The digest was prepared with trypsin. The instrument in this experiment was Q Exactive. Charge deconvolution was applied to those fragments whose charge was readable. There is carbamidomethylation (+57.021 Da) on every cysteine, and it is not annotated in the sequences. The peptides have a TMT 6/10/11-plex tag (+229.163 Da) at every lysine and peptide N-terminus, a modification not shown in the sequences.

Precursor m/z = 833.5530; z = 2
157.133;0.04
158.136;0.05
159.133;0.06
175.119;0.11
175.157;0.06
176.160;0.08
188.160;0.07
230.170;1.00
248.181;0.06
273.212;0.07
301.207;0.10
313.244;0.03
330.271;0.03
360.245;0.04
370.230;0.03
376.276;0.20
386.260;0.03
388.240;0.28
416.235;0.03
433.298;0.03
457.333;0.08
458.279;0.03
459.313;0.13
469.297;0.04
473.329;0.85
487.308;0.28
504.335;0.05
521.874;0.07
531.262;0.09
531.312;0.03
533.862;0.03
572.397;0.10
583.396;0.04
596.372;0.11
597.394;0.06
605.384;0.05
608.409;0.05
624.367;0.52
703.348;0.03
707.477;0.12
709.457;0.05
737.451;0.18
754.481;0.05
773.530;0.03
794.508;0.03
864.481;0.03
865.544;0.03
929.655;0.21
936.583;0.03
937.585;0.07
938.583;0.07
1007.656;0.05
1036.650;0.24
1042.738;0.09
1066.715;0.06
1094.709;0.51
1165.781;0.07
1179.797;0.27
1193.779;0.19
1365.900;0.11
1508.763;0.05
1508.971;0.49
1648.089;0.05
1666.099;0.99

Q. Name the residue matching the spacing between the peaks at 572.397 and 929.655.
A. Measured gap 357.258 versus residue mass 357.258: a match to lysine (K) with a TMT 6/10/11-plex tag.

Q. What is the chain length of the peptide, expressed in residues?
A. 9 residues long.

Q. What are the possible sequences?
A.
  ASVHIKVPK - secure

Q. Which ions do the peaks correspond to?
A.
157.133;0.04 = unassigned
158.136;0.05 = unassigned
159.133;0.06 = unassigned
175.119;0.11 = unassigned
175.157;0.06 = unassigned
176.160;0.08 = unassigned
188.160;0.07 = unassigned
230.170;1.00 = cleaved tag
248.181;0.06 = unassigned
273.212;0.07 = a1
301.207;0.10 = b1
313.244;0.03 = unassigned
330.271;0.03 = unassigned
360.245;0.04 = a2
370.230;0.03 = b2-H2O
376.276;0.20 = y1
386.260;0.03 = unassigned
388.240;0.28 = b2
416.235;0.03 = unassigned
433.298;0.03 = unassigned
457.333;0.08 = internal KV
458.279;0.03 = unassigned
459.313;0.13 = a3
469.297;0.04 = b3-H2O
473.329;0.85 = y2
487.308;0.28 = b3
504.335;0.05 = unassigned
521.874;0.07 = y5 2+
531.262;0.09 = unassigned
531.312;0.03 = unassigned
533.862;0.03 = unassigned
572.397;0.10 = y3
583.396;0.04 = unassigned
596.372;0.11 = a4
597.394;0.06 = b7 2+
605.384;0.05 = unassigned
608.409;0.05 = internal HIK
624.367;0.52 = b4
703.348;0.03 = unassigned
707.477;0.12 = internal VHIK
709.457;0.05 = a5
737.451;0.18 = b5
754.481;0.05 = unassigned
773.530;0.03 = unassigned
794.508;0.03 = unassigned
864.481;0.03 = unassigned
865.544;0.03 = unassigned
929.655;0.21 = y4
936.583;0.03 = unassigned
937.585;0.07 = unassigned
938.583;0.07 = unassigned
1007.656;0.05 = unassigned
1036.650;0.24 = unassigned
1042.738;0.09 = y5
1066.715;0.06 = a6
1094.709;0.51 = b6
1165.781;0.07 = a7
1179.797;0.27 = y6
1193.779;0.19 = b7
1365.900;0.11 = y8
1508.763;0.05 = unassigned
1508.971;0.49 = unassigned
1648.089;0.05 = unassigned
1666.099;0.99 = prec

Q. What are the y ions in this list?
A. y1, y2, y3, y4, y5, y6 and y8.

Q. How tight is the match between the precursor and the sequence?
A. The m/z should be 833.5528 in theory, so the error is +0.3 ppm.